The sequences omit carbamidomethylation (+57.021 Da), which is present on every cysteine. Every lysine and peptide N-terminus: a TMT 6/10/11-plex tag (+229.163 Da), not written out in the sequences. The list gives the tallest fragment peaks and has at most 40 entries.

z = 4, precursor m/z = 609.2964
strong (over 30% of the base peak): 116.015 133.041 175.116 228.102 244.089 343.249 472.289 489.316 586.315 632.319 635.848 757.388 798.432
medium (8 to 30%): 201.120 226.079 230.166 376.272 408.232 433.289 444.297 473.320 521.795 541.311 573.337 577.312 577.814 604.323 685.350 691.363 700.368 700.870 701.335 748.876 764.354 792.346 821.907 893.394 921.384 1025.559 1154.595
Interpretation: LECCENEVENIIEEIRR
Est. probability: 99%
Modifications: only the fixed ones
Formula: C97[13C]4H169N28[15N]O36S2
Theoretical neutral mass: 2433.1831 Da
Source protein: NEDD8 ultimate buster 1 (Nub1, P54729)
Location: 49-65
Neutral mass: 2433.156 Da
Order not shown by the fragments: N10-I11, I12-E13, I15-R16
Assignments:
| m/z | ion |
|---|---|
| 133.041 | imm(C(cam)) |
| 175.116 | y1 |
| 226.079 | internal-EN-H2O |
| 230.166 | whole tag |
| 244.089 | internal-EN |
| 343.249 | b1 |
| 408.232 | y6++ |
| 444.297 | y3 |
| 472.289 | b2 |
| 521.795 | y8++ |
| 573.337 | y4 |
| 577.312 | y9-H2O++ |
| 577.814 | y9-H2O++ isotope |
| 586.315 | y9++ |
| 604.323 | a3 |
| 632.319 | b3 |
| 635.848 | y10++ |
| 685.350 | y5-NH3 |
| 691.363 | y11-H2O++ |
| 700.368 | y11++ |
| 700.870 | y11++ isotope |
| 748.876 | y12-NH3++ |
| 757.388 | y12++ |
| 764.354 | a4 |
| 792.346 | b4 |
| 798.432 | y6-NH3 |
| 821.907 | y13++ |
| 893.394 | a5 |
| 921.384 | b5 |
| 1025.559 | y8-NH3 |
| 1154.595 | y9-NH3 |

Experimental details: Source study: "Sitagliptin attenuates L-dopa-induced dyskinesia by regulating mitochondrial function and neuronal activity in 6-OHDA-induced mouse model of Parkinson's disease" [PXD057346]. In terms of species, the sample is from Mus musculus. Striatal proteins digested on S-Trap with trypsin/LysC, TMT 11-plex labelled, pooled, high-pH reversed-phase fractionated into 24 fractions; nanoLC on C18 with Orbitrap Exploris 240 plus FAIMS Pro (CV -45/-60), HCD MS/MS. Sample details: run type: fraction series; material: striatum; mixed conditions: vehicle + L-dopa and sitagliptin + L-dopa; fraction: fraction 05. Digestion: trypsin. Acquired on Orbitrap Exploris 240 with HCD.